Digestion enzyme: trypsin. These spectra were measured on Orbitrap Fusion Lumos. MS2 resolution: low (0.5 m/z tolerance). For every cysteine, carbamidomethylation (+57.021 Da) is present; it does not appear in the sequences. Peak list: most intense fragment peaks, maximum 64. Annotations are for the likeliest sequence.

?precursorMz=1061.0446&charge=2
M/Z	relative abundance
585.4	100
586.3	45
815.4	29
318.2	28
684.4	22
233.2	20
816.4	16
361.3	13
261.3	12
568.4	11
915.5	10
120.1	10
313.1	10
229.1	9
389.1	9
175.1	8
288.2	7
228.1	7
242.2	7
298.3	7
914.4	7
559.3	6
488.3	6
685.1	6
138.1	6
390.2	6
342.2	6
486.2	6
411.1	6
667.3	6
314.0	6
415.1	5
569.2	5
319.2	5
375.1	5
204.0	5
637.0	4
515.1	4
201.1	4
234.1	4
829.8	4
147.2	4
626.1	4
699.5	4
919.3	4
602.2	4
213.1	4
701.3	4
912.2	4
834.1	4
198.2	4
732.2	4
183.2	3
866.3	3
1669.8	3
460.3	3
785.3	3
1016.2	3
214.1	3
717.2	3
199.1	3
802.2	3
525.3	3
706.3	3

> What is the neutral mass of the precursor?
2120.075 Da, found by subtracting 1.00728 from the m/z and multiplying the difference by 2.

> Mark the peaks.
ion	m/z
y1 +R	175.1
y2 +L	288.2
y5 +PSL	585.4
y6 +V	684.4
y7 +M	815.4
y8 +V	914.4
b2 +FI	261.3
b3 +G	318.2
b4 +A	389.1
b6 +VN	602.2
y5-NH3	568.4
y6-NH3	667.3
b7-NH3	699.5
a2	233.2
a4	361.3
a5	460.3
y5-NH3 13C	569.2
y5 13C	586.3
y7 13C	816.4

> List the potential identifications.
1. FIGAVNNM[Oxidation]DQTVMVPSLLR: very high, 99%